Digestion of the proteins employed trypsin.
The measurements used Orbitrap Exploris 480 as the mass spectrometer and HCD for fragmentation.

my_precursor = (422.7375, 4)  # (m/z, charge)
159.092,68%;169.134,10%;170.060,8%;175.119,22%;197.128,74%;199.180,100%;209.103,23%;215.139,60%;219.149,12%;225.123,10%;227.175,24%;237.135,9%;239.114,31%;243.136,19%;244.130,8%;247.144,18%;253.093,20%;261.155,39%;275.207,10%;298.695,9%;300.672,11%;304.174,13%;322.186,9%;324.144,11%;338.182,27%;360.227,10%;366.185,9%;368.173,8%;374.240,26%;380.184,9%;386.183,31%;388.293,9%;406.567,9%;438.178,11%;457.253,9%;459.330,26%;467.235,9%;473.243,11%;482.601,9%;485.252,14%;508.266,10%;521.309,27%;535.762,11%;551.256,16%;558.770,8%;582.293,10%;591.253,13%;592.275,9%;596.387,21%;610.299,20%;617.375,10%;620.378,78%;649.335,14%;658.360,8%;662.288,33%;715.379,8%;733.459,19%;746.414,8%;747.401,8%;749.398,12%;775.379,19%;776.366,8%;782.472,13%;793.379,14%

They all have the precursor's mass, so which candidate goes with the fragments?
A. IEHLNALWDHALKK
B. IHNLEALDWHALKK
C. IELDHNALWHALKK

The answer is C. Counting the matched b and y ions gives 8 for A, 6 for B and 10 for C.

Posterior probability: 0.99
Fragment matches:
* 159.092 = imm. W
* 215.139 = a2
* 225.123 = b2-18
* 243.136 = b2
* 275.207 = y2
* 298.695 = y5^2
* 322.186 = int HAL
* 388.293 = y3
* 406.567 = y10^3
* 459.330 = y4
* 482.601 = y12^3
* 485.252 = int NALW
* 508.266 = int ALWH
* 596.387 = y5
* 658.360 = y11-17^2
* 775.379 = b7-18
* 776.366 = b7-17
* 782.472 = y6
* 793.379 = b7